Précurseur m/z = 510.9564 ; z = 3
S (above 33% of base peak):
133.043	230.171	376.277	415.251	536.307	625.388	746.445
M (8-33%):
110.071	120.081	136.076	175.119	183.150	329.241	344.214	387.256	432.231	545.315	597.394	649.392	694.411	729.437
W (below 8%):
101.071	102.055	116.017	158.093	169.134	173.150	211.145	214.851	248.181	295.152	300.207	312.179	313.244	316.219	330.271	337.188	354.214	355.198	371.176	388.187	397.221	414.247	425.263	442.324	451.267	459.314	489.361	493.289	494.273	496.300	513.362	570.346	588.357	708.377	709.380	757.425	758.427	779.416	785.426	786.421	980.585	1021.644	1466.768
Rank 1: [TMT6plex]-NAPIC[Carbamidomethyl]PLC[Carbamidomethyl]K[TMT6plex]
Estimated probability: 0.99
Mods: a TMT 6/10/11-plex tag on the N-terminus, carbamidomethylation on C5, carbamidomethylation on C8 and a TMT 6/10/11-plex tag on K9; Molecular formula: C61[13C]8H117N15[15N]2O17S2; Explained intensity: 63%; Cleavages seen: 7 of 8; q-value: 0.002; Protein: Zinc finger C4H2 domain-containing protein (ZC4H2, Q9NQZ6); Taxon: Homo sapiens; Observed mass: 1529.847 Da; Stretches of unproven order: P3-I4
Peaks accounted for:
133.043  imm. C(cam)
183.150  int PI-CO
211.145  int PI
230.171  tag ion
316.219  a1
344.214  b1
371.176  int PIC[Carbamidomethyl]
376.277  y1
387.256  a2
415.251  b2
536.307  y2
597.394  a4
625.388  b4
649.392  y3
746.445  y4
757.425  a5
785.426  b5

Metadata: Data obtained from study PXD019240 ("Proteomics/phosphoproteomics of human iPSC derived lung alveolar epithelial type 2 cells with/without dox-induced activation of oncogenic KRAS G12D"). The sample was sourced from Homo sapiens. The sample: strain: iPSC line with NKX2-1 GFP and SFTPC tdTomato reporters; material: iPSC-derived alveolar epithelial type 2 cells; genotype: doxycycline-inducible KRAS G12D in AAVS1; extract: whole proteome; tmt mix: doxycycline vs vehicle. Protein digestion was performed with trypsin. The experiment used Q Exactive HF-X as its mass spectrometer. Fragments with a clear isotope pattern were recalculated as singly charged ions.